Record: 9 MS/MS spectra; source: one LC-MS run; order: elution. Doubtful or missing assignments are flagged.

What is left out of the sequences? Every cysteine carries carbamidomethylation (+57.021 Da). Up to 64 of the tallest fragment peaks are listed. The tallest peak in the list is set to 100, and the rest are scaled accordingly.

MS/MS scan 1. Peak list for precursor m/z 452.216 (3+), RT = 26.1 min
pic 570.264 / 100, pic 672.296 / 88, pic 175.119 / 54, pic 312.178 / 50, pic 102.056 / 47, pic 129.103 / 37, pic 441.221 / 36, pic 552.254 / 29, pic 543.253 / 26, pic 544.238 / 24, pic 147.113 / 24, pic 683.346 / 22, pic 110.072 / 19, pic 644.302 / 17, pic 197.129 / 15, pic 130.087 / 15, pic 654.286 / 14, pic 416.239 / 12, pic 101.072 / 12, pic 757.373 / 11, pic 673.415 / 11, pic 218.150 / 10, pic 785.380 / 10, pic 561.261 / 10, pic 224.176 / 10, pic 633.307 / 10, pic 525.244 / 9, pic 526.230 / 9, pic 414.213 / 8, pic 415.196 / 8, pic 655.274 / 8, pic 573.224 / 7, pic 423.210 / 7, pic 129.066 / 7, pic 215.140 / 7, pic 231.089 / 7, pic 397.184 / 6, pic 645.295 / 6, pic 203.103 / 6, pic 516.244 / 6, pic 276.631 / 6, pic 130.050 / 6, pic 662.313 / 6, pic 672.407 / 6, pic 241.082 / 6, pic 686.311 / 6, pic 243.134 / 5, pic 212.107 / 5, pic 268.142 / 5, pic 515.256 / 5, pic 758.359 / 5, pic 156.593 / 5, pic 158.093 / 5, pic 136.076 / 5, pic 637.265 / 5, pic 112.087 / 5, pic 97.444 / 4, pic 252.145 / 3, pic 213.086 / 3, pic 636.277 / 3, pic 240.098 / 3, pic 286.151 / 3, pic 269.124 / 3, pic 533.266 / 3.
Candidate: EREQQ[+0.9840]IEEHR (likely); else EREQ[+0.9840]QIEEHR (long shot)
Localization is not certain.
Ions assigned (top candidate):
101.072 imm Q
102.056 a1
110.072 imm H
112.087 imm R-NH3
156.593 y2²⁺
158.093 y1-NH3
175.119 y1
212.107 y3-H2O²⁺
215.140 internal Q[+0.9840]I-CO
243.134 internal Q[+0.9840]I
268.142 b2-H2O
269.124 b2-NH3
276.631 y4-H2O²⁺
286.151 b2
312.178 y2
397.184 b3-H2O
414.213 internal REQ
415.196 b3
423.210 y3-H2O
441.221 y3
515.256 a4
525.244 b4-H2O
526.230 b4-NH3
543.253 b4
552.254 y4-H2O
570.264 y4
644.302 a5
654.286 b5-H2O
655.274 b5-NH3
672.296 b5
683.346 y5
785.380 b6

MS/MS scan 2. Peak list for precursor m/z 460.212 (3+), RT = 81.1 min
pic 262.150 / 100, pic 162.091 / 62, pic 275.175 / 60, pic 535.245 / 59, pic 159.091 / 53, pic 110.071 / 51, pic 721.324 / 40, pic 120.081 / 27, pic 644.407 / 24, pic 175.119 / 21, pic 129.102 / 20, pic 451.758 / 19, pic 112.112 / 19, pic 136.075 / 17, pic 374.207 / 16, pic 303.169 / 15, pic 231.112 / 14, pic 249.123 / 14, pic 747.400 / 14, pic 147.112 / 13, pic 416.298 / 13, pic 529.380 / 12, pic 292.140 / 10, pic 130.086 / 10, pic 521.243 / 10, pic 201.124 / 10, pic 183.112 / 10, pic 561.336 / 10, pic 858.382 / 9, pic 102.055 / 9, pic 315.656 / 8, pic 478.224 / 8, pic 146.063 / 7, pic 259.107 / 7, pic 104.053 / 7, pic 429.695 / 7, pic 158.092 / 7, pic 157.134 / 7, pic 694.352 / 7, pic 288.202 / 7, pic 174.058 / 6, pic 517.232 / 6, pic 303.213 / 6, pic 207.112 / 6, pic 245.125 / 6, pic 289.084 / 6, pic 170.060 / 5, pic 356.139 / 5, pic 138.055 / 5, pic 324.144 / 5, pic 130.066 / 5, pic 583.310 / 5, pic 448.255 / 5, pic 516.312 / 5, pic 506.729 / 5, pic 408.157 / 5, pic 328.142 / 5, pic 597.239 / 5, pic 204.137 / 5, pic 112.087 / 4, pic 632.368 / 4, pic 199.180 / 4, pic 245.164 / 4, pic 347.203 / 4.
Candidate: [+26.0157]-IYAM[+15.9949]HWGTDSR (very likely)
Calculated mass: 1377.6136 Da | Backbone bonds with an ion: 8 of 10 | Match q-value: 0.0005
Ions assigned:
104.053 imm M
110.071 imm H
112.087 imm R-NH3
112.112 a1
136.075 imm Y
158.092 y1-NH3
159.091 imm W
175.119 y1
245.125 y2-NH3
262.150 y2
275.175 a2
303.169 b2
324.144 internal HW
356.139 internal AM[+15.9949]H
374.207 b3
429.695 y7²⁺
478.224 y4
517.232 y5-H2O
521.243 b4
535.245 y5
721.324 y6
858.382 y7

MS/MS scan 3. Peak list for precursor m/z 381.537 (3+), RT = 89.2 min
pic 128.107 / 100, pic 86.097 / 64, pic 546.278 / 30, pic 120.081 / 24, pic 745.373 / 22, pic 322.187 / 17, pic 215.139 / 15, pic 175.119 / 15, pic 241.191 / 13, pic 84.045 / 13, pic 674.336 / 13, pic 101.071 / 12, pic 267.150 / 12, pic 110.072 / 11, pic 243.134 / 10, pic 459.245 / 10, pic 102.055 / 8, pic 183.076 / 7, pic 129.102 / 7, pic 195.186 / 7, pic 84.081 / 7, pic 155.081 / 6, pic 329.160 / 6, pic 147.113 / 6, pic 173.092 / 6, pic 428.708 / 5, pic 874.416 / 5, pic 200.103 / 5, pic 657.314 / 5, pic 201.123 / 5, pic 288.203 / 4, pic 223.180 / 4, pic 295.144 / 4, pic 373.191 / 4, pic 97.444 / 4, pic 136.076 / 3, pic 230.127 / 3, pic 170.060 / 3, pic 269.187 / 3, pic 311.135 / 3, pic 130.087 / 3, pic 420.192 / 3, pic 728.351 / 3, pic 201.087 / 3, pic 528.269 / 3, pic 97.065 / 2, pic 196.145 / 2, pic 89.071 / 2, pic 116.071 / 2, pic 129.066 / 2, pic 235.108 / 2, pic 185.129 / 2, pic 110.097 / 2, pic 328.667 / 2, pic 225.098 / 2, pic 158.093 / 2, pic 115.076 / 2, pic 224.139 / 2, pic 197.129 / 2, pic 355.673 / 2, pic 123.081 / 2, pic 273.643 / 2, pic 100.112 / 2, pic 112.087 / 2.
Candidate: [+42.0106]-LLEAQSHFR (very likely)
Calculated mass: 1141.5880 Da | Backbone bonds with an ion: 7 of 8 | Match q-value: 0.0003
Ions assigned:
84.045 imm E-H2O
86.097 imm L/I
101.071 imm Q
102.055 imm E
110.072 imm H
112.087 imm R-NH3
120.081 imm F
128.107 a1
158.093 y1-NH3
173.092 internal EA-CO
175.119 y1
183.076 internal EA-H2O
200.103 internal AQ
201.087 internal EA
215.139 internal LE-CO
225.098 internal SH
230.127 y3²⁺
241.191 a2
243.134 internal LE
269.187 b2
273.643 y4²⁺
322.187 y2
328.667 y5-H2O²⁺
329.160 y5-NH3²⁺
373.191 y6²⁺
428.708 y7-H2O²⁺
459.245 y3
528.269 y4-H2O
546.278 y4
657.314 y5-NH3
674.336 y5
728.351 y6-NH3
745.373 y6
874.416 y7

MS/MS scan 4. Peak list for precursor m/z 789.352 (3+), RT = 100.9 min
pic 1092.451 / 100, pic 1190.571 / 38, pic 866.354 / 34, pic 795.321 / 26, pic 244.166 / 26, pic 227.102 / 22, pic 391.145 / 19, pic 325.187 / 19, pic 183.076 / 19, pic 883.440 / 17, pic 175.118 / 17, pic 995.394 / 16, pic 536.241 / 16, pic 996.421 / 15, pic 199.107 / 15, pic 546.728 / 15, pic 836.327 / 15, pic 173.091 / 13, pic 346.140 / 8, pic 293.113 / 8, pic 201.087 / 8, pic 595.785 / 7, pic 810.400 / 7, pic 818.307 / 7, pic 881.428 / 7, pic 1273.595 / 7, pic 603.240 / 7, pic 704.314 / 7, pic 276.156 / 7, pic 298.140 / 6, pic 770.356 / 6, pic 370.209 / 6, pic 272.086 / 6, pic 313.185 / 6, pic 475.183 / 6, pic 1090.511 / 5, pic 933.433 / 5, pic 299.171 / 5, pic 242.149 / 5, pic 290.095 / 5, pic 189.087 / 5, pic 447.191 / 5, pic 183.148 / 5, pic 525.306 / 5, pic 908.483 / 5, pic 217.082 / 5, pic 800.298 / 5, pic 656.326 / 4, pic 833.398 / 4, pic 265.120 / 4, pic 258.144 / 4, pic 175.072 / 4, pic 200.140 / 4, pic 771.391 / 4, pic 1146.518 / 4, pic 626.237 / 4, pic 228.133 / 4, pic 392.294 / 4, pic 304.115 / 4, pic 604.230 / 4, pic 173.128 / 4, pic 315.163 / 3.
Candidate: SSDTPSSSSPLNLPEAGSDMEEK isolated at M+1 (very likely)
Calculated mass: 2364.0275 Da | Backbone bonds with an ion: 10 of 22 | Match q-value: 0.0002
Ions assigned:
173.091 internal EA-CO
175.072 b2
183.076 internal EA-H2O
189.087 internal DT-CO
199.107 internal TP
200.140 internal LN-CO
201.087 internal EA
217.082 internal DT
227.102 internal PE
228.133 internal LN
258.144 y2-H2O
272.086 b3-H2O
276.156 y2
290.095 b3
298.140 internal PEA
304.115 internal SDT
325.187 internal PLN
391.145 b4
536.241 y4
546.728 y10²⁺
795.321 y7
818.307 b9-H2O
836.327 b9
866.354 y8
995.394 y9
1092.451 y10
1273.595 b13

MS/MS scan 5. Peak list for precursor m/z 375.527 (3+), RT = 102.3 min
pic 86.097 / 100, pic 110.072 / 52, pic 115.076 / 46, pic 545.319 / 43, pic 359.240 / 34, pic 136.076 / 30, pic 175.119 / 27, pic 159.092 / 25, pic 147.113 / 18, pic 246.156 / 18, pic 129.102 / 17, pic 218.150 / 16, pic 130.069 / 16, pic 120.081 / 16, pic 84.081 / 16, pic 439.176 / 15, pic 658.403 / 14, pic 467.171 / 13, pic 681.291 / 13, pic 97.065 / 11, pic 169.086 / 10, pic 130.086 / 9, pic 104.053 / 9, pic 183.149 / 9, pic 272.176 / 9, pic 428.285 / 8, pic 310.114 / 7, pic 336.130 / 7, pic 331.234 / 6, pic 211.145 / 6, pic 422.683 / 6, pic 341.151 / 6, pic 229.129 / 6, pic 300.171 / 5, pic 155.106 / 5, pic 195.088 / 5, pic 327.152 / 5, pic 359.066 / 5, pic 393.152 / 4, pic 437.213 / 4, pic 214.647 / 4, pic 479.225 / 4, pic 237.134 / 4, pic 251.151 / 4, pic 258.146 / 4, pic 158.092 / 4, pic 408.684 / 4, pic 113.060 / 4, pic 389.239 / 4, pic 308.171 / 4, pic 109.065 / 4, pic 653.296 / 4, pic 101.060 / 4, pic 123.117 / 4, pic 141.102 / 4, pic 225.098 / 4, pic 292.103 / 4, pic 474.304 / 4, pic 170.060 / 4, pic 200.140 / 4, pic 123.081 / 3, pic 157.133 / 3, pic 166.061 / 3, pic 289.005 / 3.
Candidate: [+26.0157]-MGDHLWIAR (very likely)
Calculated mass: 1123.5597 Da | Backbone bonds with an ion: 5 of 8 | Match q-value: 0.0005
Ions assigned:
86.097 imm L/I
104.053 imm M
110.072 imm H
130.069 a1
158.092 y1-NH3
159.092 imm W
175.119 y1
229.129 y2-NH3
246.156 y2
251.151 internal HL
272.176 internal LW-CO
300.171 internal LW
310.114 internal GDH
359.240 y3
439.176 a4
467.171 b4
545.319 y4
658.403 y5

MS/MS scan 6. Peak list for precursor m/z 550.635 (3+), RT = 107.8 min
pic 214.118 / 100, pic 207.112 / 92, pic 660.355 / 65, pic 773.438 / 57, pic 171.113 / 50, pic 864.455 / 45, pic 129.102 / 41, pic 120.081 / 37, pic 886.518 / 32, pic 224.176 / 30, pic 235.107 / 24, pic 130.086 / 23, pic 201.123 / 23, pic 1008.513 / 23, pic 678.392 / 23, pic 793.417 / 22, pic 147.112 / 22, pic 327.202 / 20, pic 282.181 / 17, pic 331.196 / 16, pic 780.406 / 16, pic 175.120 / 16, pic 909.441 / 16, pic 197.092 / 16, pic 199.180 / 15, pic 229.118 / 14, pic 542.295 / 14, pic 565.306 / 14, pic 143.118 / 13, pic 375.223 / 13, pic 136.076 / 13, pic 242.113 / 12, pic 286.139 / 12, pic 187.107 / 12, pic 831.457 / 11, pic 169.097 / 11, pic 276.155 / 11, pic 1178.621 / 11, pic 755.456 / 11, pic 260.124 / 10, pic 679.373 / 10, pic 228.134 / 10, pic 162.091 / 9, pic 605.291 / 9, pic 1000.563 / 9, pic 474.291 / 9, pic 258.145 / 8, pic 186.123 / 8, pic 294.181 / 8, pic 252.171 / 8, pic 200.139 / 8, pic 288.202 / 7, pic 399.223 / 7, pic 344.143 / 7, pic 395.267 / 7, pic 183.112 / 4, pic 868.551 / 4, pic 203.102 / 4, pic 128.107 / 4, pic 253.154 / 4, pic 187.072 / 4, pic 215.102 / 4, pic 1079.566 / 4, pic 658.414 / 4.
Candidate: [+42.0106]-VKTTGIVETHFTFK (very likely)
Calculated mass: 1648.8825 Da | Backbone bonds with an ion: 7 of 13 | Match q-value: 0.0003
Ions assigned:
120.081 imm F
129.102 y1-H2O
130.086 y1-NH3
147.112 y1
252.171 b2-H2O
253.154 b2-NH3
294.181 y2
542.295 y4
780.406 y6
909.441 y7
1008.513 y8
1178.621 y10

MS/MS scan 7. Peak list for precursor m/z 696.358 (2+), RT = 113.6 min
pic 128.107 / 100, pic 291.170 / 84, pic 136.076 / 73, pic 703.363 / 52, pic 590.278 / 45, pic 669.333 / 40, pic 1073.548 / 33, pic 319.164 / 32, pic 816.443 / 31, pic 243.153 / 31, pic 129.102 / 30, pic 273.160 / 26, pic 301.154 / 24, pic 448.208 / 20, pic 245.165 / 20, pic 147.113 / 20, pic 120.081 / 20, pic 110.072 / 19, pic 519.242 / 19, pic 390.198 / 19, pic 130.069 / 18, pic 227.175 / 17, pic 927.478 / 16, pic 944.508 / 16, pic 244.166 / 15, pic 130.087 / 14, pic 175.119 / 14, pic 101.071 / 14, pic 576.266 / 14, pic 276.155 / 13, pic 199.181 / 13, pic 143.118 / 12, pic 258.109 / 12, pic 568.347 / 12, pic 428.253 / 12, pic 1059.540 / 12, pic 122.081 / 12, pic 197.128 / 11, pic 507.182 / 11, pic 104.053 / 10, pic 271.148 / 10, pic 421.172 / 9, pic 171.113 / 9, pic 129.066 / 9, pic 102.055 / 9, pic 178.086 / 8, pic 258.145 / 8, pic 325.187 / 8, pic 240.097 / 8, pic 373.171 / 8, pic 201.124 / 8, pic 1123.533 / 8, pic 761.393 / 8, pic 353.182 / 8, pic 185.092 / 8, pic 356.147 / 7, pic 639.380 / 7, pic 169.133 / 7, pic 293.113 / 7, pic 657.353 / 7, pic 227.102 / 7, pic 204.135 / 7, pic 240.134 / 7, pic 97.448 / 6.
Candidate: [+42.0106]-LYEQILAENEK (very likely)
Calculated mass: 1390.6980 Da | Backbone bonds with an ion: 9 of 10 | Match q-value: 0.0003
Ions assigned:
101.071 imm Q
102.055 imm E
128.107 a1
129.102 y1-H2O
130.087 y1-NH3
136.076 imm Y
147.113 y1
199.181 internal IL-CO
227.175 internal IL
240.097 internal EQ-H2O
258.109 internal EQ
258.145 y2-H2O
276.155 y2
291.170 a2
293.113 internal YE
301.154 b2-H2O
319.164 b2
373.171 y3-NH3
390.198 y3
421.172 internal YEQ
448.208 b3
519.242 y4
576.266 b4
590.278 y5
703.363 y6
816.443 y7
927.478 y8-NH3
944.508 y8
1073.548 y9

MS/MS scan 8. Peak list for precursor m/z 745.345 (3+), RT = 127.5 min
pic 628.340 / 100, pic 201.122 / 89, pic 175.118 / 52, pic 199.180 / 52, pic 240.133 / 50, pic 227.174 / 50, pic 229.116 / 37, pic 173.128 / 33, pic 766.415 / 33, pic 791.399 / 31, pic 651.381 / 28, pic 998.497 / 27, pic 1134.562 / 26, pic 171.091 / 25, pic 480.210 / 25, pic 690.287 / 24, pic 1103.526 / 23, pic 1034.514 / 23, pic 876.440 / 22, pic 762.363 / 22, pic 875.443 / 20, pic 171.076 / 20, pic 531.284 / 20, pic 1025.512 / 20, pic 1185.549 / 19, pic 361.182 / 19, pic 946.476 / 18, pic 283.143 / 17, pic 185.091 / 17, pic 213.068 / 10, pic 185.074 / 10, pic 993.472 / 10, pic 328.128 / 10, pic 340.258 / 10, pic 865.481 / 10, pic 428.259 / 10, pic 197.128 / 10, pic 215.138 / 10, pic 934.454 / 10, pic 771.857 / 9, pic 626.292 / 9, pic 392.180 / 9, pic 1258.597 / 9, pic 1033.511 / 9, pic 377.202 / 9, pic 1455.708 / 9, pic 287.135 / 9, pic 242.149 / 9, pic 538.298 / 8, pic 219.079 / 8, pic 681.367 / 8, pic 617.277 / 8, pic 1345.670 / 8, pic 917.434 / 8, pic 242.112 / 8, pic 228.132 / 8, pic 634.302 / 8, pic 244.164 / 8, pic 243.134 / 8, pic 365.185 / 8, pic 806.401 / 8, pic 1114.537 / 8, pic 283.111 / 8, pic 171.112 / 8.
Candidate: SIGSSGTTPPYCCVDLYSLR isolated at M+1 (very likely)
Calculated mass: 2232.0191 Da | Backbone bonds with an ion: 9 of 19 | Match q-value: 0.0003
Ions assigned:
173.128 a2
175.118 y1
201.122 b2
240.133 b3-H2O
392.180 internal DLY
538.298 y4
651.381 y5
766.415 y6
771.857 y12²⁺
865.481 y7
1025.512 y8
1185.549 y9

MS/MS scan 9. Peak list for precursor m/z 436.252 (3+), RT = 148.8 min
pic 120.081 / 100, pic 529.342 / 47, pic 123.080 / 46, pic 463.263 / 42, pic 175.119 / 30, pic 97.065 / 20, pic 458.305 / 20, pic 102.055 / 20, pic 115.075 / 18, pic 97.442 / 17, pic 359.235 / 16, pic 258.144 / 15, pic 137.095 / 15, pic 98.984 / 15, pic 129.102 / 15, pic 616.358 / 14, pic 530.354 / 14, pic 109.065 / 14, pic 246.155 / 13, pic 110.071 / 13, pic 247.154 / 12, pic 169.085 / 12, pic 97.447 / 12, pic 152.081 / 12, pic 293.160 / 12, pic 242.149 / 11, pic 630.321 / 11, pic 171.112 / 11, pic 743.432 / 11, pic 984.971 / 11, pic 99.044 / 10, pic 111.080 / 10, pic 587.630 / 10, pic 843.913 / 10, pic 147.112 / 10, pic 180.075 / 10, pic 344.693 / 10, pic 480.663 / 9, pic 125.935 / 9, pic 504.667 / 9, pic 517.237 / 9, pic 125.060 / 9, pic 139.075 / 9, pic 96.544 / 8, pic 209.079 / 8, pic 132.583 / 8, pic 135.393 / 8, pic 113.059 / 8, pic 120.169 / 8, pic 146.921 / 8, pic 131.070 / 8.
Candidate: KLCDIFAVLAR isolated at M+1 (near certain)
Calculated mass: 1304.7275 Da | Backbone bonds with an ion: 7 of 10 | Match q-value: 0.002
Ions assigned:
120.081 imm F
175.119 y1
246.155 y2
359.235 y3
458.305 y4
517.237 b4
529.342 y5
630.321 b5

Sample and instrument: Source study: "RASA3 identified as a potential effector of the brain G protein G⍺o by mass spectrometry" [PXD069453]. Sample origin: Mus musculus. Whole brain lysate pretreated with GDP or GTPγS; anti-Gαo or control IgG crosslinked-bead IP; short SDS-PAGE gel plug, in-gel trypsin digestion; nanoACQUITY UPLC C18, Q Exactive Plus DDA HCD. Sample details: material: whole brain lysate immunoprecipitate; treatment: anti-Gαo IP, GDP; dose: 100 µM nucleotide; extract: gel plug in-gel tryptic digest. Protease for the digest: trypsin. Tandem mass spectra were obtained on Q Exactive Plus by means of HCD fragmentation.